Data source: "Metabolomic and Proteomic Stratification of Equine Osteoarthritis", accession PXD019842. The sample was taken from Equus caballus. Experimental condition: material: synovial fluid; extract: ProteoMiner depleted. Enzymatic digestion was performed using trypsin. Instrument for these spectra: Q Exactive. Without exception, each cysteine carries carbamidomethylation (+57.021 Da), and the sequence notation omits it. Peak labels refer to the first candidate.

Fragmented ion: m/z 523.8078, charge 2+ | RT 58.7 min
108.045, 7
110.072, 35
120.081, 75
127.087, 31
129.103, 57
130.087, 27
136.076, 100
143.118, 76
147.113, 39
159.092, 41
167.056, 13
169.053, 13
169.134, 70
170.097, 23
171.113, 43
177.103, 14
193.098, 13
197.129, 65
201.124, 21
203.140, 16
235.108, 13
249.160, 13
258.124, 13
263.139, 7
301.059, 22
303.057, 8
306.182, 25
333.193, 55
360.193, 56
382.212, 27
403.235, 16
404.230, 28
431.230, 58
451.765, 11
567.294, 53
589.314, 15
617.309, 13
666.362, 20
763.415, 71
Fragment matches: 136.08 = imm Y, 143.12 = a2, 763.42 = y6, 169.13 = int(PV-28), 197.13 = int(PV), 431.23 = int(PVYA), 129.10 = y1-18, 360.19 = int(PVY), 333.19 = y2, 567.29 = y4, 171.11 = b2, 159.09 = imm W, 147.11 = y1, 404.23 = y3, 130.09 = y1-17, 382.21 = y6(2+), 666.36 = y5, 617.31 = int(PVYAW), 235.11 = int(YA), 258.12 = int(AW), 263.14 = int(VY)
Peptide matches:
1) IGIPVYAWK, probability 99%
Modified residues: none; Molecular formula: C53H79N11O11; Calculated monoisotopic mass: 1045.5961 Da; Mass error: +4.8 ppm; Explained intensity: 71%; Bonds covered: 7 of 8; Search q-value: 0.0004; Neutral mass: 1045.601 Da; Residues the ladder does not order: I1-G2